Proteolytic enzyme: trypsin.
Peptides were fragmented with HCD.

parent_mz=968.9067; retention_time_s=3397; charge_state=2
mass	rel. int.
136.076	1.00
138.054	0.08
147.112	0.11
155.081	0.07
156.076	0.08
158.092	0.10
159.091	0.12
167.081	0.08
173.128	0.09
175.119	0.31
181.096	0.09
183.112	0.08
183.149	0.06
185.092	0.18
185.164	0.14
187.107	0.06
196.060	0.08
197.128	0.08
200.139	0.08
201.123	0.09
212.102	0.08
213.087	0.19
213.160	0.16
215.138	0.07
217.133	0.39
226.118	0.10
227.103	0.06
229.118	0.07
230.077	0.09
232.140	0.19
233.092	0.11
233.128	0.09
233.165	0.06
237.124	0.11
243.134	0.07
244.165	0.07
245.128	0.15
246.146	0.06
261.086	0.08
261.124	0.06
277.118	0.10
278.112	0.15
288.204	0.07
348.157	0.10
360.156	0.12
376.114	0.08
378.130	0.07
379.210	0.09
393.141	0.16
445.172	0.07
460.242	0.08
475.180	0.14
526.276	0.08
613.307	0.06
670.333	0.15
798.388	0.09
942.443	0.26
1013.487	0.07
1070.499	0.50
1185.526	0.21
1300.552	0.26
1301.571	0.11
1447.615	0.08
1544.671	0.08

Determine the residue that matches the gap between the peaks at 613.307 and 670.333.
The distance between the peaks is 57.026, which fits the residue mass of glycine (G), 57.021.

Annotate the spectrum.
175.12 is y1 +R, 232.14 is y2 +G, 379.21 is y3 +F, 526.28 is y4 +F, 613.31 is y5 +S, 670.33 is y6 +G, 798.39 is y7 +Q, 942.44 is y9 +GS, 1013.49 is y10 +A, 1070.50 is y11 +G, 1185.53 is y12 +D, 1300.55 is y13 +N[Deamidated], 1447.62 is y14 +F, 1544.67 is y15 +P, 278.11 is b2 +YN, 393.14 is b3 +D, 158.09 is y1-NH3, 261.09 is b2-NH3, 376.11 is b3-NH3, 185.09 is int(DP-CO), 213.09 is int(DP), 217.13 is int(PF-CO), 230.08 is int(ND), 245.13 is int(PF), 360.16 is int(DPF), 378.13 is int(FN[Deamidated]D), 475.18 is int(DPFN[Deamidated]), 136.08 is immonium Y

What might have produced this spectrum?
YNDPFN[Deamidated]DGAGSQGSFFGR 99%

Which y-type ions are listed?
y1, y2, y3, y4, y5, y6, y7, y9, y10, y11, y12, y13, y14 and y15.